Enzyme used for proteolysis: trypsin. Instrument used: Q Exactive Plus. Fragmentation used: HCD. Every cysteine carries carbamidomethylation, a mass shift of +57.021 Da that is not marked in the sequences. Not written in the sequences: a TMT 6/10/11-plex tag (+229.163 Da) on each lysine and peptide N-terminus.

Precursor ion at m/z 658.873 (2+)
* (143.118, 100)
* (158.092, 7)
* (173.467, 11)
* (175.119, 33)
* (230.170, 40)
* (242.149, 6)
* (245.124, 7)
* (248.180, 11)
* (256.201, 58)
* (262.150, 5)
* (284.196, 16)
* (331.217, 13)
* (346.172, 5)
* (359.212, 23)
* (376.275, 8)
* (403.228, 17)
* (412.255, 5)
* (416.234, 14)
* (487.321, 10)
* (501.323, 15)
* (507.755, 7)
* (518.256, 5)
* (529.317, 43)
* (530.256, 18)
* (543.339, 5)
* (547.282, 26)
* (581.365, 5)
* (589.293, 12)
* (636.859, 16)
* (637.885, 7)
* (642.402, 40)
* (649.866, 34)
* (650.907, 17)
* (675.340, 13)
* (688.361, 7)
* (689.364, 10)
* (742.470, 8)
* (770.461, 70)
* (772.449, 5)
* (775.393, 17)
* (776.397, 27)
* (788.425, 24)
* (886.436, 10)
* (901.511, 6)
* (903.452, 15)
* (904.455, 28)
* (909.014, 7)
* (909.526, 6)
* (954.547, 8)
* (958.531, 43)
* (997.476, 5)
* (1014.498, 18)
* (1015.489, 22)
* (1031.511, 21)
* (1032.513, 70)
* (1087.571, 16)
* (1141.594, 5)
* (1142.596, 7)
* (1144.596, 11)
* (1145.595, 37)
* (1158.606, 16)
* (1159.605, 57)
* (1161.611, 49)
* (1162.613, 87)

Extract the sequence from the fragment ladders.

At charge 2+, a precursor m/z of 658.873 gives a neutral mass of 1315.731 Da.

y ladder as read from the C-terminus, with water plus a proton (19.018) as the base:
y1 175.119: +156.101 = R
y2 262.150: +87.031 = S
y(n) 547.282: +285.132 = perhaps E + R, or V + W (order unknown)
y(n) 675.340: +128.058 = Q
y(n) 788.425: +113.085 = L/I
y(n) 901.511: +113.086 = L/I
y(n) 958.531: +57.020 = G
Going from the last y ion to the whole peptide (MH+): 358.21 = E with the terminal +229.16

b series, reading in from the N-terminus, initial value a proton (1.007):
b1 359.212: +358.205 = E with the terminal +229.16
b2 416.234: +57.022 = G
b3 529.317: +113.083 = L/I
b4 642.402: +113.085 = L/I
b5 770.461: +128.059 = Q
b7 954.547: +184.086 = perhaps P + S (order unknown)
From: last b ion; to: whole peptide (MH+ - H2O); difference: 344.18 = residues not identified by this step

From b 954.547, y 262.150 and the neutral mass: 101.05 = T

Putting the steps together: EGLLQ<gap 184.086>TSR. This is not a full sequence. Read L as L or I.

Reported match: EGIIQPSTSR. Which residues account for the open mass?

The gap of 184.086 is PS, calculated 184.085.
The peptide's calculated mass is 1315.730 Da.

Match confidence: near certain, 99%
Fragment assignments: 175.119 y1, 262.150 y2, 547.282 y5, 675.340 y6, 788.425 y7, 901.511 y8, 958.531 y9, 359.212 b1, 416.234 b2, 529.317 b3, 642.402 b4, 770.461 b5, 954.547 b7, 158.092 y1-NH3, 245.124 y2-NH3, 346.172 y3-NH3, 530.256 y5-NH3, 331.217 a1, 501.323 a3, 742.470 a5, 649.866 parent-H2O²⁺, 284.196 int. GII, 412.255 int. GIIQ, 230.170 whole tag